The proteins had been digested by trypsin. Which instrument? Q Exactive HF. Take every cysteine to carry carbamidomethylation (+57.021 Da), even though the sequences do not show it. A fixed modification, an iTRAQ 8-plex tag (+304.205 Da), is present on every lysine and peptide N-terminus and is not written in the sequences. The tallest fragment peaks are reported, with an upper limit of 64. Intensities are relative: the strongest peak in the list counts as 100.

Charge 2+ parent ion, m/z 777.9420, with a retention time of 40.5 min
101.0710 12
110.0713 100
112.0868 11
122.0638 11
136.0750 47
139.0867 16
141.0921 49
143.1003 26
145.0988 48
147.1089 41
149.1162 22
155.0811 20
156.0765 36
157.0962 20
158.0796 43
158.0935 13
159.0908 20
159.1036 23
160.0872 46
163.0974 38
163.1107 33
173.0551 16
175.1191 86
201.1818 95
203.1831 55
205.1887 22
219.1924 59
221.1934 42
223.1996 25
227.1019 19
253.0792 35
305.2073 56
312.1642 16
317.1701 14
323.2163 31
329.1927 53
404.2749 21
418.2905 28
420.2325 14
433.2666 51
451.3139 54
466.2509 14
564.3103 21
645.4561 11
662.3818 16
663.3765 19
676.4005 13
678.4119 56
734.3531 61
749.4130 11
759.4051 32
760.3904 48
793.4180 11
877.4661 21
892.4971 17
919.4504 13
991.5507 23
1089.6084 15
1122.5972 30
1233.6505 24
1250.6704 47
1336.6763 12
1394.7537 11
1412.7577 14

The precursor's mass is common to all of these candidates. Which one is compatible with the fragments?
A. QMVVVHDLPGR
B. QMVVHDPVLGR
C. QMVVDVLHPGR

C. Matches (b and y ions) = 10 for A, 9 for B and 14 for C.

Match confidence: 99%
Peak labels: immonium Q = 101.0710 | immonium H = 110.0713 | immonium R-17 = 112.0868 | y1-17 = 158.0935 | y1 = 175.1191 | y3-17 = 312.1642 | y3 = 329.1927 | b1 = 433.2666 | y4 = 466.2509 | b2 = 564.3103 | b9(2+) = 662.3818 | b3 = 663.3765 | y6 = 678.4119 | y7 = 793.4180 | b5 = 877.4661 | y8 = 892.4971 | y9 = 991.5507 | b7 = 1089.6084 | y10 = 1122.5972